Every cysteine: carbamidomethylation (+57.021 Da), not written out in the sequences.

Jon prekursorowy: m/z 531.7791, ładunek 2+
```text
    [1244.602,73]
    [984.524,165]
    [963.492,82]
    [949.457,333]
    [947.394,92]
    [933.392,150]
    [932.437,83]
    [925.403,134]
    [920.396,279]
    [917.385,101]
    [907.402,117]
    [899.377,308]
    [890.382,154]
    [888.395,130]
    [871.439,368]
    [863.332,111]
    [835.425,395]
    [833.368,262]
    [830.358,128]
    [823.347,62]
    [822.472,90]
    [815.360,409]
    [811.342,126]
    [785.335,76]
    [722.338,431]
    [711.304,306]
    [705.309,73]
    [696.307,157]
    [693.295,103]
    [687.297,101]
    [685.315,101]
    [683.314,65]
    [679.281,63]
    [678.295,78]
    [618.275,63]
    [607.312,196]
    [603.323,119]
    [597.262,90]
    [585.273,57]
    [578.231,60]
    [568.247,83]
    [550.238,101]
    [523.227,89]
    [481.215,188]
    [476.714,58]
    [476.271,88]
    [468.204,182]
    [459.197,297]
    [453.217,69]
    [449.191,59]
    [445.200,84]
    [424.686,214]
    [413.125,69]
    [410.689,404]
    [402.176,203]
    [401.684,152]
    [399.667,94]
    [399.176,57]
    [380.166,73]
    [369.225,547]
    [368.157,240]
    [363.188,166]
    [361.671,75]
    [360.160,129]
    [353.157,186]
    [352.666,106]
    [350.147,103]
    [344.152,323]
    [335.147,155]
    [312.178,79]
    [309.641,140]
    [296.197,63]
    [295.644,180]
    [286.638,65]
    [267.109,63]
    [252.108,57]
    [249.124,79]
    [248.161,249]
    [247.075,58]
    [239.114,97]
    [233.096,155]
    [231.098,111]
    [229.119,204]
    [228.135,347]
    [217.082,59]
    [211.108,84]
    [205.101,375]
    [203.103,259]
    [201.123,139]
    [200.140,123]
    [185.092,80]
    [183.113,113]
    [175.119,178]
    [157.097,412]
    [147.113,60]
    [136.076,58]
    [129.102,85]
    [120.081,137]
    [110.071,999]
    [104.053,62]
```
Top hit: INIDMIDTK
Assignment confidence: confident, 99%
Mods: none
Formula: C45H79N11O16S
Precursor mass error: +0.9 ppm
Explained intensity: 21%
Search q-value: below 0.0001
Neutral mass: 1061.544 Da
Stretches of unproven order: none
Fragment assignments: 722.338 y6, 835.425 y7, 228.135 b2, 949.457 y8, 248.161 y2, 607.312 y5, 353.157 y6-NH3²⁺, 295.644 y5-NH3²⁺, 363.188 y3, 360.160 internal IDM, 200.140 a2, 352.666 y6-H2O²⁺, 476.271 y4, 129.102 y1-H2O, 211.108 b2-NH3, 932.437 y8-NH3, 361.671 y6²⁺, 705.309 y6-NH3, 104.053 imm M, 147.113 y1

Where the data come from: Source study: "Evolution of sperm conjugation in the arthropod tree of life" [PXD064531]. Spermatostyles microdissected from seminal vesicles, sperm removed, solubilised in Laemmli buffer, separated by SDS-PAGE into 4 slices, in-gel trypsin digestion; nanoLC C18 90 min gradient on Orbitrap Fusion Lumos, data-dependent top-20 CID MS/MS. The sample: organism: Cuerna striata; material: spermatostyles (pooled from several males); extract: SDS-PAGE gel slice, in-gel tryptic digest; fraction: gel slice 2. The digestion used trypsin. The instrument in this experiment was Orbitrap Fusion Lumos.